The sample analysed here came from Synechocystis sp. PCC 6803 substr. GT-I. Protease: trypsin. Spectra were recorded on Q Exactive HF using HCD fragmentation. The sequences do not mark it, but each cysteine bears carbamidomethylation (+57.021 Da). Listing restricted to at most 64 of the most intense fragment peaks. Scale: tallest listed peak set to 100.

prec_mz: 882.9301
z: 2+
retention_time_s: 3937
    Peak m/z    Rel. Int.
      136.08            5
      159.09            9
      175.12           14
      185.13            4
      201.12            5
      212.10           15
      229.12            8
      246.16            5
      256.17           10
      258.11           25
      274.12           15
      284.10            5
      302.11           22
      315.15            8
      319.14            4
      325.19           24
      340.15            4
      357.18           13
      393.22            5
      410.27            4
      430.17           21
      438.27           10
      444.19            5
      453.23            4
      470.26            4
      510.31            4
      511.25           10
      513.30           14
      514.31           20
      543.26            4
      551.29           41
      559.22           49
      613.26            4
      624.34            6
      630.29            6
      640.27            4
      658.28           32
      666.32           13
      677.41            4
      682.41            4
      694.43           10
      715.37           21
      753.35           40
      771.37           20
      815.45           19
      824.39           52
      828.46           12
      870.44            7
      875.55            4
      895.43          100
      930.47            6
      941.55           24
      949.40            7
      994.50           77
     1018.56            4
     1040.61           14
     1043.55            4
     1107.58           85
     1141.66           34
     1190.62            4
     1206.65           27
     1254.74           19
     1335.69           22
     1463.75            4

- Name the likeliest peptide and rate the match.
  DWQEVLVAASDGTFAR 0.99

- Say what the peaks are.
  895.43 [y9]; 1107.58 [y11]; 994.50 [y10]; 824.39 [y8]; 559.22 [b4]; 551.29 [y5]; 753.35 [y7]; 658.28 [b5]; 1206.65 [y12]; 258.11 [internal-QE]; 302.11 [b2]; 1335.69 [y13]; 430.17 [b3]; 771.37 [b6]; 274.12 [a2]; 175.12 [y1]; 357.18 [internal-QEV]; 666.32 [y6]; 159.09 [imm W]; 229.12 [internal-EV]; 315.15 [internal-WQ]; 870.44 [b7]; 630.29 [a5]; 393.22 [y3]; 201.12 [internal-EV-CO]; 246.16 [y2]; 284.10 [b2-H2O]; 444.19 [internal-WQE]; 543.26 [internal-WQEV]; 640.27 [b5-H2O]; 1463.75 [y14]; 470.26 [internal-QEVL]
Apparently also in the isolation window: ADPNLLTVILPQSLDR [z=2] - 511.25 [b5]; 624.34 [b6]; 715.37 [y6]; 828.46 [y7]; 941.55 [y8]; 1040.61 [y9]; 1141.66 [y10]; 1254.74 [y11]